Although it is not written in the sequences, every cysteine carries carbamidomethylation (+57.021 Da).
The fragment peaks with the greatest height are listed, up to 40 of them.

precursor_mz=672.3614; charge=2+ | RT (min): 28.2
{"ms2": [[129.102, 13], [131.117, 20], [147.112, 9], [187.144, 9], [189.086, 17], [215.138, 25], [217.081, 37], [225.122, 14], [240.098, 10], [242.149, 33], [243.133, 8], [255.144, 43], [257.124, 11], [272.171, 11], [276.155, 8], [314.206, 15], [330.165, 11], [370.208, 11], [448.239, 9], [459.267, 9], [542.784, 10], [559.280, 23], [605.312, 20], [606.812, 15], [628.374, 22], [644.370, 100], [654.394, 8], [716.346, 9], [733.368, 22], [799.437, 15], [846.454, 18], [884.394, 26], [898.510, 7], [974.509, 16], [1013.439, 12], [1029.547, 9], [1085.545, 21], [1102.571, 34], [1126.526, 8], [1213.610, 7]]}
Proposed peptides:
  IQQQIQSELEK (confident)
Modified residues: none
Backbone bonds with an ion: 7 of 10
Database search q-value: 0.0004
Peak identities: y1+ 147.112, y2+ 276.155, y5+ 605.312, y6+ 733.368, y7+ 846.454, y8+ 974.509, y9+ 1102.571, b2+ 242.149, b3+ 370.208, y1-H2O+ 129.102, y6-NH3+ 716.346, y9-NH3+ 1085.545, y9-H2O++ 542.784, y10-NH3+ 1213.610, y10-H2O++ 606.812, b2-NH3+ 225.122, internal SEL 330.165

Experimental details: The sample was taken from Actinia fragacea. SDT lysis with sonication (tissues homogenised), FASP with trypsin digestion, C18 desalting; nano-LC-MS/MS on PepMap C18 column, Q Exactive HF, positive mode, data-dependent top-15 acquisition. Enzyme: trypsin. The instrument used was Q Exactive HF.